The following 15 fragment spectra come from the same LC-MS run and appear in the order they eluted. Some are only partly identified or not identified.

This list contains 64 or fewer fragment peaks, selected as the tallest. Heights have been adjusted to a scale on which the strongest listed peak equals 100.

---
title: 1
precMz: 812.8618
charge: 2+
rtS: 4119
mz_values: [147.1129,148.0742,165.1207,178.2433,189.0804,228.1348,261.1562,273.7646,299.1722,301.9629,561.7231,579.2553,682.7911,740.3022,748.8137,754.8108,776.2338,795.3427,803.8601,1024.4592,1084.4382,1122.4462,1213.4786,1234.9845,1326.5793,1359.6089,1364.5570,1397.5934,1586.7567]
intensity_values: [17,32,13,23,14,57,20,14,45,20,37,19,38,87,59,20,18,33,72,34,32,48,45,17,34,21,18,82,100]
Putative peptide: VQALEEANNDLENK with a potassium ion in place of a proton (+37.956 Da) (unlocalised)
Probability: 0.90
Runners-up: none found
Protein match: Keratin, type I cytoskeletal 9 (KRT9, P35527)
Neutral mass: 1623.709 Da
Peaks accounted for: 147.1129 y1; 228.1348 b2; 261.1562 y2; 299.1722 b3; 754.8108 y13-NH3++; 803.8601 prec-H2O++; 1084.4382 y9; 1122.4462 b10; 1213.4786 y10; 1326.5793 y11; 1364.5570 b12; 1397.5934 y12

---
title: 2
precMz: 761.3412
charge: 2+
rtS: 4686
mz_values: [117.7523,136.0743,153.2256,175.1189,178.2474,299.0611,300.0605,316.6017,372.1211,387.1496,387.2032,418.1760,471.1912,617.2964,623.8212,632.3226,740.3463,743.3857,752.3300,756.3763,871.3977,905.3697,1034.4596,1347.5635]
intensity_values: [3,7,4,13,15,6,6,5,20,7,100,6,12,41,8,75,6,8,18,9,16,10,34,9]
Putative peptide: C[Pyro-carbamidomethyl]DLVYDRPSGNSR
Probability: 0.75
Runners-up: something unlisted, 0.25
Neutral mass: 1520.668 Da
Peaks accounted for: 136.0743 imm(Y); 175.1189 y1; 372.1211 b3; 387.2032 y7++; 471.1912 b4; 617.2964 y6; 623.8212 y11-NH3++; 632.3226 y11++; 752.3300 prec-H2O++; 756.3763 y7-NH3; 871.3977 y8-NH3; 905.3697 b7; 1034.4596 y9-NH3; 1347.5635 b12

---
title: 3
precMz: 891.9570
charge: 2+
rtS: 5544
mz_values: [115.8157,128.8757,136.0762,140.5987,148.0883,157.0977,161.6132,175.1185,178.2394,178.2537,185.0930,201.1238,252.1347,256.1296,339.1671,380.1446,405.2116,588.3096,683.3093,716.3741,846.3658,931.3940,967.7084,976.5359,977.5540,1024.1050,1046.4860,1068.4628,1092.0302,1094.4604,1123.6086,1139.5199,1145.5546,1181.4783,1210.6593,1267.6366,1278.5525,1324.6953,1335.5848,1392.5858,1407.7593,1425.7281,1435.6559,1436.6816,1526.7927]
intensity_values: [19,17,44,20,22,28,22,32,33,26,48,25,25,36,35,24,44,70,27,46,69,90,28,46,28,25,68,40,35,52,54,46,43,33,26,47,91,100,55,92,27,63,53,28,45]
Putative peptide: SPATTGGSFGSSTVVASIR picked at isotope +1
Probability: 0.90
Runners-up: none found
Explained intensity: 27%
Bonds covered: 8 of 18
Protein match: RNA helicase (ddx-19, Q22308)
Neutral mass: 1781.899 Da (M+1 peak)
Peaks accounted for: 157.0977 a2; 175.1185 y1; 185.0930 b2; 256.1296 b3; 339.1671 b4-H2O; 976.5359 y10; 1123.6086 y11; 1210.6593 y12; 1324.6953 y14; 1425.7281 y15; 1526.7927 y16

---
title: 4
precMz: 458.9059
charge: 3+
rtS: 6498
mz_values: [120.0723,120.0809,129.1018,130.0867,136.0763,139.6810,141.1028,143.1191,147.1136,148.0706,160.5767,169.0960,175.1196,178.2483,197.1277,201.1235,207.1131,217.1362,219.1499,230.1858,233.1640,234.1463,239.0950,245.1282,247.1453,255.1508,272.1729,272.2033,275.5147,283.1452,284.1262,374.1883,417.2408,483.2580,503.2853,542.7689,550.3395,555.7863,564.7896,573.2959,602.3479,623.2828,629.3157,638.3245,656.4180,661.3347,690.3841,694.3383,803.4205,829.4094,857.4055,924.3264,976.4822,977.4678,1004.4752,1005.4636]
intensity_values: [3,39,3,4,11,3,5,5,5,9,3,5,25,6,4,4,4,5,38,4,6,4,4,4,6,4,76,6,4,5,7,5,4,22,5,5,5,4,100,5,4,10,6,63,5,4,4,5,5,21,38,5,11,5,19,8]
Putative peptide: no peptide assigned
Neutral mass: 1373.696 Da

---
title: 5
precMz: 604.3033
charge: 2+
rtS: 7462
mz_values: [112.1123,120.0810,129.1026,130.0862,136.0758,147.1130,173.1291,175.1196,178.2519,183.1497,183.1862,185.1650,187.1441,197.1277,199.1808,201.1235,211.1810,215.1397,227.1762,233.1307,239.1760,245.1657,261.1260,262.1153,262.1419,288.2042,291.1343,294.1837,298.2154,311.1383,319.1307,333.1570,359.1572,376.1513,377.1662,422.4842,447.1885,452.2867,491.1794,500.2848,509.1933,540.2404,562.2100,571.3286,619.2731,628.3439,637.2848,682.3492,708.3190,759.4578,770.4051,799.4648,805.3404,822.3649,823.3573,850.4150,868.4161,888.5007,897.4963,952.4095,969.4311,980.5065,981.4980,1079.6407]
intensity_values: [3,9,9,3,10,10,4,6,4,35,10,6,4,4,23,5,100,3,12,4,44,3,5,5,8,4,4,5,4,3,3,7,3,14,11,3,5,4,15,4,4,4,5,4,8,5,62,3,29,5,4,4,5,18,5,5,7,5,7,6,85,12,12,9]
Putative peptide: [Delta:H(2)C(2)]-IVFNAPYDDK
Probability: 0.80
Runners-up: something unlisted, 0.20
Neutral mass: 1206.592 Da
Peaks accounted for: 112.1123 a1; 120.0810 imm(F); 129.1026 y1-H2O; 130.0862 y1-NH3; 136.0758 imm(Y); 147.1130 y1; 211.1810 a2; 233.1307 int PY-CO; 239.1760 b2; 261.1260 int PY; 262.1419 y2; 333.1570 int FNA; 359.1572 y3-H2O; 376.1513 int PYD; 377.1662 y3; 447.1885 int APYD; 491.1794 int PYDD; 500.2848 b4; 540.2404 y4; 571.3286 b5; 619.2731 y5-H2O; 637.2848 y5; 708.3190 y6; 805.3404 y7-NH3; 822.3649 y7; 952.4095 y8-NH3; 969.4311 y8

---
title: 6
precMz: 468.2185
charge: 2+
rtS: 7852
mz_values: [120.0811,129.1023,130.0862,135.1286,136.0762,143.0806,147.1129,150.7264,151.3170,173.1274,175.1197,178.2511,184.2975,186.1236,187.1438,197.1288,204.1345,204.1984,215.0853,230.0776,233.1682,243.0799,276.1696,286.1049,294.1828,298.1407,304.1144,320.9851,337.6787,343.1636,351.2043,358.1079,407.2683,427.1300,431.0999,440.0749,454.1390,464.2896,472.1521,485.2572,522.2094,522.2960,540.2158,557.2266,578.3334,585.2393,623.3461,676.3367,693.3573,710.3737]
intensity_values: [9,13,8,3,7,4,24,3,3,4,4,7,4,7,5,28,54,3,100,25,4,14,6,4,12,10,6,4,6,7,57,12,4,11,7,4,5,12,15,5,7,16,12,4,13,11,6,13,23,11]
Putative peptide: C[Pyro-carbamidomethyl]VDNIFGK
Probability: 0.75
Runners-up: something unlisted, 0.25
Neutral mass: 934.422 Da
Peaks accounted for: 120.0811 imm(F); 129.1023 y1-H2O; 130.0862 y1-NH3; 147.1129 y1; 186.1236 y2-H2O; 204.1345 y2; 215.0853 a2; 230.0776 int DN; 243.0799 b2; 343.1636 int DNI; 351.2043 y3; 358.1079 b3; 454.1390 b4-H2O; 464.2896 y4; 472.1521 b4; 578.3334 y5; 585.2393 b5; 676.3367 y6-NH3; 693.3573 y6

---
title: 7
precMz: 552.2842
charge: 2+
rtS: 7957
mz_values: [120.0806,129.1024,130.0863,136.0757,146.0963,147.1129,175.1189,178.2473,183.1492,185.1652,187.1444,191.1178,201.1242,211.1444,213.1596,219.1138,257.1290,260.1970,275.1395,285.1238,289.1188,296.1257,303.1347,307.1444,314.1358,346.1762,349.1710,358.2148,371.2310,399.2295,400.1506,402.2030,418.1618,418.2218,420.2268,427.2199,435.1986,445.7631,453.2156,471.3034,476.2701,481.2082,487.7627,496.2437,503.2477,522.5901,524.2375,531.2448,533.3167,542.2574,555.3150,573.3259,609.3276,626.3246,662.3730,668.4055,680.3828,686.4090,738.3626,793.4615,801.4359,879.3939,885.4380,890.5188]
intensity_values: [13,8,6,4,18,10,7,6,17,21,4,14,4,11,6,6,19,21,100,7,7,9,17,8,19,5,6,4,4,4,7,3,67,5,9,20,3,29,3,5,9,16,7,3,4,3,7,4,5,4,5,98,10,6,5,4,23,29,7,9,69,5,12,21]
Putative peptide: [Delta:H(2)C(2)]-EFDLPSELK
Probability: 0.85
Runners-up: something unlisted, 0.15
Explained intensity: 61%
Bonds covered: 6 of 8
Protein match: Uterine Lumin Expressed/locailized (ule-5, Q9XWT3)
Neutral mass: 1102.554 Da
Peaks accounted for: 120.0806 imm(F); 129.1024 y1-H2O; 130.0863 y1-NH3; 147.1129 y1; 183.1492 int LP-CO; 211.1444 int LP; 260.1970 y2; 275.1395 a2; 285.1238 b2-H2O; 296.1257 int PSE-H2O; 303.1347 b2; 314.1358 int PSE; 371.2310 y3-H2O; 400.1506 b3-H2O; 418.1618 b3; 427.2199 int LPSE; 476.2701 y4; 503.2477 a4; 531.2448 b4; 555.3150 y5-H2O; 573.3259 y5; 686.4090 y6; 801.4359 y7

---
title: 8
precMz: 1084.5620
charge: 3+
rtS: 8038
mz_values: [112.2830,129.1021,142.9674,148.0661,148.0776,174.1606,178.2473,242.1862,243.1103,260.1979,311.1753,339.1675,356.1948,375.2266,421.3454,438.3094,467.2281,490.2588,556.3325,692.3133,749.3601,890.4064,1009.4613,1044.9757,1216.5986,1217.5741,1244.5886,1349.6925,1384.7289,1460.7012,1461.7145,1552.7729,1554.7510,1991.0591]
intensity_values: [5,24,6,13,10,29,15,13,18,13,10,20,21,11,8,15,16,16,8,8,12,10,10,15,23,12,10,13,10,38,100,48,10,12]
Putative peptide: QNLQASGEITGYPVLKPAYLTTTLSDN[Deamidated]DLK
Probability: 0.90
Runners-up: none found
Explained intensity: 40%
Bonds covered: 8 of 29
Neutral mass: 3250.664 Da
Peaks accounted for: 129.1021 y1-H2O; 242.1862 y2-H2O; 243.1103 b2; 260.1979 y2; 339.1675 b3-NH3; 356.1948 b3; 375.2266 y3; 438.3094 int PVLK; 467.2281 b4-NH3; 490.2588 y4; 692.3133 y6; 1244.5886 b12-H2O; 1384.7289 y26++; 1552.7729 y14

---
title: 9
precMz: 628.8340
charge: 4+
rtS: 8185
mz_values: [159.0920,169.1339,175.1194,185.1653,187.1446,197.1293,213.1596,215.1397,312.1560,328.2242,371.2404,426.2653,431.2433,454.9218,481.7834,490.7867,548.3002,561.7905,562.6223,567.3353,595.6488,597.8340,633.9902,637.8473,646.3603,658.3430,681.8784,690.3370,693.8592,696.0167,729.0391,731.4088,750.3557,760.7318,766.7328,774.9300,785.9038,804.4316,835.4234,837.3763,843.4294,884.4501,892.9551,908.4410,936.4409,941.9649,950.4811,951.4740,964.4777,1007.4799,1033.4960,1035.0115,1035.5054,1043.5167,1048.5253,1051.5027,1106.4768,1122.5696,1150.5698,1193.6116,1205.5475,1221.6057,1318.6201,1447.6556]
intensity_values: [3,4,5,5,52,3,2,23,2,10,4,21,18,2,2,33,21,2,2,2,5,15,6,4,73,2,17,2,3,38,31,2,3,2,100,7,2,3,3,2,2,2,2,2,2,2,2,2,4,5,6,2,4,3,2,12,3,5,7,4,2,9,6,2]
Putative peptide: TILVWDVDSVAPVDEGPIGRPVR + a sodium ion in place of a proton (+21.982 Da) (site open)
Probability: 0.90
Runners-up: none found
Protein match: Small ribosomal subunit protein RACK1 (rack-1, Q21215)
Neutral mass: 2511.307 Da
Peaks accounted for: 159.0920 imm(W); 175.1194 y1; 185.1653 int LV-CO; 187.1446 a2; 197.1293 b2-H2O; 213.1596 int LV; 215.1397 b2; 312.1560 int PVD; 328.2242 b3; 371.2404 y3; 426.2653 y8++; 431.2433 y12+++; 454.9218 y13+++; 481.7834 y9-H2O++; 490.7867 y9++; 548.3002 y10++; 562.6223 y16+++; 567.3353 y5-NH3; 595.6488 y17+++; 597.8340 y11++; 633.9902 y18+++; 637.8473 y12-NH3++; 646.3603 y12++; 681.8784 y13++; 696.0167 y19+++; 729.0391 y20+++; 731.4088 y14++; 766.7328 y21+++; 774.9300 y15++; 804.4316 y22+++; 843.4294 y16++; 884.4501 y17-NH3++; 941.9649 y18-NH3++; 950.4811 y18++; 964.4777 b8; 1033.4960 b9-H2O; 1035.0115 y19-NH3++; 1035.5054 y19-NH3++ 13C; 1043.5167 y19++; 1051.5027 b9; 1150.5698 b10; 1193.6116 a11; 1221.6057 b11

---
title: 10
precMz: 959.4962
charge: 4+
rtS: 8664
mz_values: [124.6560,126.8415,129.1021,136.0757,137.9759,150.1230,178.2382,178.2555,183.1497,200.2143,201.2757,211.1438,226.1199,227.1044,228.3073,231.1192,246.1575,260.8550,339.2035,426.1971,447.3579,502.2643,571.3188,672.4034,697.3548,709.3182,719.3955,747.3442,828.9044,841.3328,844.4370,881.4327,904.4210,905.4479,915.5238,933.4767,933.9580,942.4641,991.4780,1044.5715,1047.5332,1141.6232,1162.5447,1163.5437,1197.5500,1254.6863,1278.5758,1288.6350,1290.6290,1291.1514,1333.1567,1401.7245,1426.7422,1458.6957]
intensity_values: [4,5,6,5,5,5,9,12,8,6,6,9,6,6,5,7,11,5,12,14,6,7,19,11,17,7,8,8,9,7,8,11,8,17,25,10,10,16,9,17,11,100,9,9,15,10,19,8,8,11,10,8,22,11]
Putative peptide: APGAEPEGPVYEKPSFVQPLQSVGDLPEGSVALLEAR picked at isotope +1
Probability: 0.90
Runners-up: none found
Explained intensity: 59%
Bonds covered: 15 of 36
Protein match: Kettin homolog (ketn-1, V6CLP5)
Neutral mass: 3833.956 Da (M+1 peak)
Peaks accounted for: 136.0757 imm(Y); 183.1497 int PL-CO; 211.1438 int PL; 226.1199 b3; 227.1044 int EP; 246.1575 y2; 339.2035 int QPL; 426.1971 b5; 571.3188 y11++; 672.4034 y6; 709.3182 b8; 828.9044 b16++; 905.4479 b10; 915.5238 y9; 933.9580 b18-NH3++; 942.4641 b18++; 1044.5715 y10; 1047.5332 b20++; 1141.6232 y11; 1197.5500 b12; 1254.6863 y12; 1290.6290 b25++; 1426.7422 y14

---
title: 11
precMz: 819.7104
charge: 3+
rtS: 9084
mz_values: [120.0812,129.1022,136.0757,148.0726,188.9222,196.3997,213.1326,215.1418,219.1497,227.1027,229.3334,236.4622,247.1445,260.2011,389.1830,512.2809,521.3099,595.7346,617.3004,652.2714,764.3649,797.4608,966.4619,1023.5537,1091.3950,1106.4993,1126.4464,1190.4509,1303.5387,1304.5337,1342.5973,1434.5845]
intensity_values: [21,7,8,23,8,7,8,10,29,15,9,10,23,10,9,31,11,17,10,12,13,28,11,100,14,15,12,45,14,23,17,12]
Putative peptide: VFIM[Oxidation]ENC[Carbamidomethyl]EELMPEYLNFIK with a sodium ion in place of a proton (+21.982 Da); the site is not settled
Probability: 0.40
Runners-up: something unlisted, 0.60
Neutral mass: 2456.109 Da
Peaks accounted for: 120.0812 imm(F); 129.1022 y1-H2O; 136.0757 imm(Y); 219.1497 a2; 227.1027 int PE; 247.1445 b2; 260.2011 y2; 512.2809 y8++; 521.3099 y4; 764.3649 int PEYLNF; 797.4608 y6; 1023.5537 y8; 1126.4464 b9-CH4SO; 1190.4509 b9; 1303.5387 b10; 1434.5845 b11

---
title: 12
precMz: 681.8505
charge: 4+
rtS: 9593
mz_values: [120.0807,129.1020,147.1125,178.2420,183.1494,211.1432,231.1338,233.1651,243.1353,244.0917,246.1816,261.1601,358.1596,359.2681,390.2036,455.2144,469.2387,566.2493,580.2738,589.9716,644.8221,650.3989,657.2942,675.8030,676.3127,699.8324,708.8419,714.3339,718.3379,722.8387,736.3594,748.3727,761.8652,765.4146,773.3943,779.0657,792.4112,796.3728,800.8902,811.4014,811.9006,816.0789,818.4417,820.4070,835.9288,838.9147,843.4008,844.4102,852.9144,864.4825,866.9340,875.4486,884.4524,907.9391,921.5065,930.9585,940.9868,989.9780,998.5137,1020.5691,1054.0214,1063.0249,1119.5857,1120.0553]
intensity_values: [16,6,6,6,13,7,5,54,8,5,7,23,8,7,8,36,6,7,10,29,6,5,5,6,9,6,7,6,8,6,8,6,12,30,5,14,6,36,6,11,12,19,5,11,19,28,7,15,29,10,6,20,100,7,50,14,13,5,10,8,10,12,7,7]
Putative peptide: none found
Neutral mass: 2723.373 Da

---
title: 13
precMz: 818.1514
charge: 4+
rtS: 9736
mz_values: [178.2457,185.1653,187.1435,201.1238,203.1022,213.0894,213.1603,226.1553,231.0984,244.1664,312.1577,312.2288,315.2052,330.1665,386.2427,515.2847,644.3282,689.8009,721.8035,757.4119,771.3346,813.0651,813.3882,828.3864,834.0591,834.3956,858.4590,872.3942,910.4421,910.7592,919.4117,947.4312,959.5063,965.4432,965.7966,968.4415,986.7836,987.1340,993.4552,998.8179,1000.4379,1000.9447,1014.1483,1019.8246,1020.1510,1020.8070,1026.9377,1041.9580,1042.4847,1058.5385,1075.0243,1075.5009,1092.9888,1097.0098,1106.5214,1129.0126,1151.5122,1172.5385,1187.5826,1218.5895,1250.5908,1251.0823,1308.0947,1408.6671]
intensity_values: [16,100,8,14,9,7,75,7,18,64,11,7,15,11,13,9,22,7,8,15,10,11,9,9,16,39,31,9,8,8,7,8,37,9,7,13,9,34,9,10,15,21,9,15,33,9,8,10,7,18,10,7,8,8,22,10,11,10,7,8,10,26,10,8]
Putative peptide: VIVTEIDPINALQAAM[Oxidation]EGYEVTTLEEAAPK with a calcium ion in place of two protons (+37.947 Da) (unlocalised)
Probability: 0.35
Runners-up: something unlisted, 0.65
Neutral mass: 3268.576 Da
Peaks accounted for: 185.1653 a2; 213.1603 b2; 226.1553 y2-H2O; 244.1664 y2; 312.1577 int VTE-H2O; 312.2288 b3; 315.2052 y3; 330.1665 int VTE; 386.2427 y4; 515.2847 y5; 644.3282 y6; 757.4119 y7; 858.4590 y8; 959.5063 y9; 1218.5895 y23-CH4SO++; 1250.5908 y23++; 1251.0823 y23++ 13C; 1308.0947 y24++

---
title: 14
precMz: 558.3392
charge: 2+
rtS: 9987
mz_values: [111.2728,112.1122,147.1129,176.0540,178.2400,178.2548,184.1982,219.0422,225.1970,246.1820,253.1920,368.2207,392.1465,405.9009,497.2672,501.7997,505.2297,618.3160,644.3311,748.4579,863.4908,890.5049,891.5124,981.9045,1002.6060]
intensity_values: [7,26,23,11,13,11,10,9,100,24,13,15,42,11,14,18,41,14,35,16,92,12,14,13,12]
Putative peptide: no reliable match
Neutral mass: 1114.664 Da

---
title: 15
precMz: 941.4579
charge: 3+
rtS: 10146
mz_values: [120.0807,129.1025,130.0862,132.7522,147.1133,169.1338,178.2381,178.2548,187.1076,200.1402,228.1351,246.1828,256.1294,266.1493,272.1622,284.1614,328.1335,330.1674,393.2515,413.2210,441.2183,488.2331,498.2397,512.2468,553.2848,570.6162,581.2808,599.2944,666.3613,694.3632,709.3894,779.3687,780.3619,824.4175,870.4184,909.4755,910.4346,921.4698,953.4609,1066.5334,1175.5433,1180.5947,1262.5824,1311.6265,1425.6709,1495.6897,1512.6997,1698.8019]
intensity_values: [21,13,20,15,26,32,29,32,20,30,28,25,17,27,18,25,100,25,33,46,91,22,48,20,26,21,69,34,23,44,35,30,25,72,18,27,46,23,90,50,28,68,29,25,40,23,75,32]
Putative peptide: C[Pyro-carbamidomethyl]LALGTIDTPVSVSNMNLEDSTQFVK
Probability: 0.70
Runners-up: something unlisted, 0.30
Neutral mass: 2821.352 Da
Peaks accounted for: 120.0807 imm(F); 129.1025 y1-H2O; 130.0862 y1-NH3; 147.1133 y1; 187.1076 int VS; 200.1402 int NL-CO; 228.1351 int NL; 246.1828 y2; 266.1493 int PVS-H2O; 272.1622 int LGT; 284.1614 int PVS; 328.1335 b3; 330.1674 int TID; 393.2515 y3; 413.2210 a4; 441.2183 b4; 498.2397 b5; 581.2808 b6-H2O; 694.3632 b7-H2O; 709.3894 y6; 824.4175 y7; 910.4346 b9-H2O; 953.4609 y8; 1180.5947 y10; 1311.6265 y11; 1425.6709 y12; 1495.6897 y13-NH3; 1512.6997 y13; 1698.8019 y15

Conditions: The sample material stems from Caenorhabditis elegans. Digestion of the proteins employed trypsin. Fragment spectra were generated by HCD and measured on Orbitrap Fusion Lumos.